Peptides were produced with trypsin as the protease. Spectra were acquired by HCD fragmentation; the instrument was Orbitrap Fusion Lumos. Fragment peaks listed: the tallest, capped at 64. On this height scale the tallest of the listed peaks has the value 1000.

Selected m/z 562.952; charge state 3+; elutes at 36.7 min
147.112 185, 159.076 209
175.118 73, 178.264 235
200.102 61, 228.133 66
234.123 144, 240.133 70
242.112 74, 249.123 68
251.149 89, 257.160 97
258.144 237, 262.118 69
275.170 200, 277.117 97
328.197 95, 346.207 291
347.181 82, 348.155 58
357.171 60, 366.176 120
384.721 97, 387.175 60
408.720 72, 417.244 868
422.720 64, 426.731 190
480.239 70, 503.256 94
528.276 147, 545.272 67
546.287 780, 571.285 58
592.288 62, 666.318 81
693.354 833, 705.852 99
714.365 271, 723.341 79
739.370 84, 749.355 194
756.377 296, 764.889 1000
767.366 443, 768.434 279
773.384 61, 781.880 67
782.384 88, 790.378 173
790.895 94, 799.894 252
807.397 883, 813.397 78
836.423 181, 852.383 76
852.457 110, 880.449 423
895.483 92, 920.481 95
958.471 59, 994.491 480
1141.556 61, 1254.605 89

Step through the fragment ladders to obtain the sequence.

In neutral form, the 3+ precursor at m/z 562.952 has a mass of 1685.834 Da.

y series, read from the C-terminus, starting from water plus a proton (19.018):
y1 147.112: +128.094 = K
y2 275.170: +128.058 = Q
y3 346.207: +71.037 = A
y4 417.244: +71.037 = A
y5 546.287: +129.043 = E
y6 693.354: +147.067 = F
y7 807.397: +114.043 = N
y8 920.481: +113.084 = L/I
From the last y ion to the intact peptide (MH+): 766.36 = a gap of unknown composition

From a start of one proton (1.007), the b ions read from the N-terminal end:
b2 159.076: +158.069 = a mass that would fit A + S, or G + T
b ion 503.256: +344.180 = a gap of unknown composition
b ion 666.318: +163.062 = Y
b ion 767.366: +101.048 = T
b ion 880.449: +113.083 = L/I
b ion 994.491: +114.042 = N
b ion 1141.556: +147.065 = F

The steps fix <gap 158.069><gap 344.180>YTLNFEAAQK, where a mass stands for residues that they leave open. I and L are not distinguished.

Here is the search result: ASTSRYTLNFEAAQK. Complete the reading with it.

158.069 Da is AS, whose residues add up to 158.069.
344.180 Da is TSR, whose residues add up to 344.181.
Whole peptide: calculated 1685.837 Da, measured 1685.834.

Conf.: very high
Peak assignments:
147.112 → y1
159.076 → b2
200.102 → internal AQ
228.133 → internal LN
234.123 → internal NF-CO
242.112 → b3-H2O
249.123 → internal FE-CO
257.160 → y2-H2O
258.144 → y2-NH3
262.118 → internal NF
275.170 → y2
277.117 → internal FE
328.197 → y3-H2O
346.207 → y3
347.181 → y6 2+
348.155 → internal FEA
417.244 → y4
503.256 → b5
528.276 → y5-H2O
546.287 → y5
571.285 → b10 2+
666.318 → b6
693.354 → y6
705.852 → y12-NH3 2+
714.365 → y12 2+
739.370 → a7
749.355 → b7-H2O
756.377 → y13-NH3 2+
764.889 → y13 2+
767.366 → b7
790.378 → y7-NH3
799.894 → y14-NH3 2+
807.397 → y7
852.457 → a8
880.449 → b8
920.481 → y8
994.491 → b9
1141.556 → b10